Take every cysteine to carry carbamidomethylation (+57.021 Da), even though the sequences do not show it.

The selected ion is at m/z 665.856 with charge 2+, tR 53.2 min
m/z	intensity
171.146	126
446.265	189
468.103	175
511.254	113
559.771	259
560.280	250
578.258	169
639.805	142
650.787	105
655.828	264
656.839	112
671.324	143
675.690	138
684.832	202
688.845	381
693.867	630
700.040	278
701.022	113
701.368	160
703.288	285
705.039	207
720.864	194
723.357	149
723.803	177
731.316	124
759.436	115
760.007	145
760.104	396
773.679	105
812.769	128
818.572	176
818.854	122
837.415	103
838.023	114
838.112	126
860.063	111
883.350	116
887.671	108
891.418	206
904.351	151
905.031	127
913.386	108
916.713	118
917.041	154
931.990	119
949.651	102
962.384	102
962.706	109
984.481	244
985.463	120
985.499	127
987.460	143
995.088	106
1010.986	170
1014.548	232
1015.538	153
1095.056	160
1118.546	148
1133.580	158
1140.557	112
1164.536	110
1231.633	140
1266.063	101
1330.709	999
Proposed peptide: VVEDEIEAVSLK
ID confidence: 60%
Close rivals: something unlisted [40%]
Precursor neutral mass: 1329.697 Da
Peaks accounted for:
171.146	126	a2+
446.265	189	unknown
468.103	175	unknown
511.254	113	unknown
559.771	259	unknown
560.280	250	unknown
578.258	169	unknown
639.805	142	unknown
650.787	105	unknown
655.828	264	unknown
656.839	112	unknown
671.324	143	unknown
675.690	138	unknown
684.832	202	unknown
688.845	381	unknown
693.867	630	unknown
700.040	278	unknown
701.022	113	unknown
701.368	160	unknown
703.288	285	unknown
705.039	207	unknown
720.864	194	unknown
723.357	149	unknown
723.803	177	unknown
731.316	124	unknown
759.436	115	unknown
760.007	145	unknown
760.104	396	unknown
773.679	105	unknown
812.769	128	unknown
818.572	176	unknown
818.854	122	unknown
837.415	103	unknown
838.023	114	unknown
838.112	126	unknown
860.063	111	unknown
883.350	116	unknown
887.671	108	unknown
891.418	206	unknown
904.351	151	unknown
905.031	127	unknown
913.386	108	unknown
916.713	118	unknown
917.041	154	unknown
931.990	119	unknown
949.651	102	unknown
962.384	102	unknown
962.706	109	unknown
984.481	244	b9+
985.463	120	unknown
985.499	127	unknown
987.460	143	unknown
995.088	106	unknown
1010.986	170	unknown
1014.548	232	unknown
1015.538	153	unknown
1095.056	160	unknown
1118.546	148	unknown
1133.580	158	unknown
1140.557	112	unknown
1164.536	110	unknown
1231.633	140	y11+
1266.063	101	unknown
1330.709	999	prec+

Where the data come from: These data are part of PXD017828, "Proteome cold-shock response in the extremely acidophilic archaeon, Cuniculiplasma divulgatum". Derived from Cuniculiplasma divulgatum. Sample conditions: strain: S5 (JCM 30642T); material: cells; medium: modified DSMZ medium 88. Proteins were digested with trypsin.